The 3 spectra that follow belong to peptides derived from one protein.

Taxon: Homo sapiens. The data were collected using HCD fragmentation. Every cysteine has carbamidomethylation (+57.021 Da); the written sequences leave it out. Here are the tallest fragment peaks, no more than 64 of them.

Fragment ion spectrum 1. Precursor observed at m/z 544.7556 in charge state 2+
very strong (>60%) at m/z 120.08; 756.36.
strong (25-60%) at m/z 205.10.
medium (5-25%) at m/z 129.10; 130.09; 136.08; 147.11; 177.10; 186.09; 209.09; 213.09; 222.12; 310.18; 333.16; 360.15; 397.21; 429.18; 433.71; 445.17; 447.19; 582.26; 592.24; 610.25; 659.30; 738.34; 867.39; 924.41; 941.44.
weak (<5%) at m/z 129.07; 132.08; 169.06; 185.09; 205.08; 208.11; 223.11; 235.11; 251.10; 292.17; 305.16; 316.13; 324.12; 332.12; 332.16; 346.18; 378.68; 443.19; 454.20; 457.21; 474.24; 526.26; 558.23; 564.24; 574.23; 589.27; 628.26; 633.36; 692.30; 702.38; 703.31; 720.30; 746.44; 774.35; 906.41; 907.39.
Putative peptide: FGQPDFSYK [confident, 99%]
Peaks accounted for: 756.36 y6, 120.08 F immonium, 205.10 b2, 397.21 y3, 433.71 y7-H2O++, 333.16 b3, 213.09 internal PD, 310.18 y2, 177.10 a2, 941.44 y8, 147.11 y1, 659.30 y5, 447.19 internal PDFS, 129.10 y1-H2O, 360.15 internal PDF, 136.08 Y immonium, 867.39 y7-NH3, 130.09 y1-NH3, 738.34 y6-H2O, 186.09 internal GQ, 610.25 internal PDFSY, 924.41 y8-NH3, 378.68 y6++, 316.13 b3-NH3, 235.11 internal FS, 251.10 internal SY, 292.17 y2-H2O, 526.26 y4-H2O, 305.16 a3, 692.30 b6, 223.11 internal SY-CO, 185.09 internal PD-CO

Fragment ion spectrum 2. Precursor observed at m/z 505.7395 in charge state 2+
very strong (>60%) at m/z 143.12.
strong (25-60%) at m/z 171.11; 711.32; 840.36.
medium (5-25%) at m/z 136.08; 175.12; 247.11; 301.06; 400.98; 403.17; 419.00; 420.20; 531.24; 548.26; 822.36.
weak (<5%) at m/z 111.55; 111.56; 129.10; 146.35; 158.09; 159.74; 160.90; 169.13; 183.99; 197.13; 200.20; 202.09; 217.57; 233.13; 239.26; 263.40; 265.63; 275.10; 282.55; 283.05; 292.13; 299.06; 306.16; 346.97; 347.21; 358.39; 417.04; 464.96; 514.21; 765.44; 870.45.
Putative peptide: GIEYQNMR [confident, 99%]
Peaks accounted for: 143.12 a2, 711.32 y5, 840.36 y6, 171.11 b2, 548.26 y4, 420.20 y3, 175.12 y1, 136.08 Y immonium, 531.24 y4-NH3, 822.36 y6-H2O, 306.16 y2, 292.13 internal YQ, 158.09 y1-NH3

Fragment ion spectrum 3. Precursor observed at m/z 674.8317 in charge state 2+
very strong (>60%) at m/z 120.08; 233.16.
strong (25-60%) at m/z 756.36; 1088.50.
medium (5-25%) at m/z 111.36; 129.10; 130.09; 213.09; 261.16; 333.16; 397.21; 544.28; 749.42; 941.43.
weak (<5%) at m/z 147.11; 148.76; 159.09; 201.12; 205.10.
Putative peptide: FLFGQPDFSYK [confident, 99%]
Peaks accounted for: 120.08 F immonium, 233.16 a2, 756.36 y6, 1088.50 y9, 261.16 b2, 941.43 y8, 544.28 y4, 213.09 internal PD, 129.10 y1-H2O, 333.16 internal FGQ, 397.21 y3, 130.09 y1-NH3, 205.10 internal FG, 147.11 y1

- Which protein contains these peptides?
  Secreted frizzled-related protein 2 (SFRP2, Q96HF1).

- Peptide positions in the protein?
  FLFGQPDFSYK (26-36), FGQPDFSYK (28-36), GIEYQNMR (52-59).

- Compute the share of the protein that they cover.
  Out of 295 residues, 19; that is 6%.